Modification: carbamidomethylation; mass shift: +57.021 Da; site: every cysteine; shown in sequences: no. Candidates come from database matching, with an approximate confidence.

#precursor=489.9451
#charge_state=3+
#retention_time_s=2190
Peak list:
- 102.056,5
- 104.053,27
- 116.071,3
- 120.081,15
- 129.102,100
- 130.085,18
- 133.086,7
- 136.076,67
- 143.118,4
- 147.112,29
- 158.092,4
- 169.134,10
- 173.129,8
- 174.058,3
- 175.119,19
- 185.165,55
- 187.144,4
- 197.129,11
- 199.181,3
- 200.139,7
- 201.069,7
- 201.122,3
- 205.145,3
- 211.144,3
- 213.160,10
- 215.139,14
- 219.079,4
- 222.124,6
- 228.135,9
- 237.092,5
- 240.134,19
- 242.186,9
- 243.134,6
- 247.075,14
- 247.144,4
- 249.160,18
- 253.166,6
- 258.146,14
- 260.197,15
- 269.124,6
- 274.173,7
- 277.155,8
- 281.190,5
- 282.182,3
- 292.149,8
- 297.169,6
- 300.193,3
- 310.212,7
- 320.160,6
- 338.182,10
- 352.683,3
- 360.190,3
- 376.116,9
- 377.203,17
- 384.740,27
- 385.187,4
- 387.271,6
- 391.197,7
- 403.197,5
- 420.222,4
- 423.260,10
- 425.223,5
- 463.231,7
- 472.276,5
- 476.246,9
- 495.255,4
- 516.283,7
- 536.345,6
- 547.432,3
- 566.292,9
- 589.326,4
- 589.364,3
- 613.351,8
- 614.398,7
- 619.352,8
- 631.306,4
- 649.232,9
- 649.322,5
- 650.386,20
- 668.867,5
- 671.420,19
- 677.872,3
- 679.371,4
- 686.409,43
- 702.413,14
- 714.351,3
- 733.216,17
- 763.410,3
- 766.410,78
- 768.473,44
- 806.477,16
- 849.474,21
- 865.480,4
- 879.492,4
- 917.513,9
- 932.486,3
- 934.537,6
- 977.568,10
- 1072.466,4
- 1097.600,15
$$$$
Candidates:
1. IEKYQGVNLYLK (prob. 99%)
Mods: none
Theoretical neutral mass: 1466.8133 Da
Bond coverage: 11 of 11
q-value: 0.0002
Precursor neutral mass: 1466.813 Da
Order not shown by the fragments: none
Annotated peaks:
m/z 129.10: y1-H2O
m/z 136.08: Imm-Y
m/z 147.11: y1
m/z 650.39: y5
m/z 130.09: y1-NH3
m/z 806.48: y7
m/z 260.20: y2
m/z 1097.60: y9
m/z 215.14: a2
m/z 423.26: y3
m/z 917.51: y8-NH3
m/z 242.19: y2-H2O
m/z 613.35: y10++
m/z 391.20: internal NLY
m/z 516.28: b4-H2O
m/z 934.54: y8
m/z 536.35: y4
m/z 243.13: b2
m/z 668.87: y11-H2O++
m/z 102.06: Imm-E
m/z 420.22: internal KYQ
m/z 932.49: b8
m/z 677.87: y11++
m/z 360.19: b6++
Looks chimeric with: MDEIKYPVLTEK (3+, m/z 489.26): b2 247.08, b3 376.12, y3 377.20, y6 686.41, y7 849.47, y8 977.57

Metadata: Sample details: organism: Physcomitrella patens. Proteolysis was carried out with trypsin. Acquisition instrument: Q Exactive.